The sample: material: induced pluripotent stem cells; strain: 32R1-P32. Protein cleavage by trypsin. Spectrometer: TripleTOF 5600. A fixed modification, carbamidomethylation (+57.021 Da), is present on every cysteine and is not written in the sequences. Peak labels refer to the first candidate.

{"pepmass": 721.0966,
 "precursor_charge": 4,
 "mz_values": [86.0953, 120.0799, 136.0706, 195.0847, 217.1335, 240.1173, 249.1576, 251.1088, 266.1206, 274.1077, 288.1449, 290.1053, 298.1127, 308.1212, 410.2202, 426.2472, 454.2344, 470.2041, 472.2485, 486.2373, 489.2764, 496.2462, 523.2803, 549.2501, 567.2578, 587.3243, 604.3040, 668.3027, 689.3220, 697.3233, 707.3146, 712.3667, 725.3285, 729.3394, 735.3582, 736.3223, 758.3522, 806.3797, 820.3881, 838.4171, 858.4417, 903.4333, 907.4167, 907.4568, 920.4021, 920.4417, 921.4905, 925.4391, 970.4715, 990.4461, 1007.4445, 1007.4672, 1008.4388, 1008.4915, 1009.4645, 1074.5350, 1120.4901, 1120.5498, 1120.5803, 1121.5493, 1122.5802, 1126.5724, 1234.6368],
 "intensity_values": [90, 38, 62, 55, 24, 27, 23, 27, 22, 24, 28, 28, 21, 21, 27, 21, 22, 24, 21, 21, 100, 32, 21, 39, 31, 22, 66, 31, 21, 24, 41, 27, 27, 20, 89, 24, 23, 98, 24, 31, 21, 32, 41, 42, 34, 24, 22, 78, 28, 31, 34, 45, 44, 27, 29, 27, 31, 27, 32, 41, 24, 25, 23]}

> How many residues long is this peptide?
28 residues.

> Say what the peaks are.
489.28 is y4; 604.30 is y5 +D; 735.36 is y6 +M; 806.38 is y7 +A; 920.44 is y8 +N; 1007.47 is y9 +S; 1120.55 is y10 +L; 195.08 is b2 +GH; 266.12 is b3 +A; 567.26 is b6 +DSV; 668.30 is b7 +T; 725.33 is b8 +G; 838.42 is b9 +L; 925.44 is b10 +S; 472.25 is y4-NH3; 990.45 is y9-NH3; 970.47 is y18-NH3++; 549.25 is b6-H2O; 707.31 is b8-H2O; 820.39 is b9-H2O; 907.42 is b10-H2O; 86.10 is imm. L/I

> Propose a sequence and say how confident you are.
* GHADSVTGLSLSSEGSYLLSNAMDNTVR, 99%

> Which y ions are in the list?
y4, y5, y6, y7, y8, y9 and y10.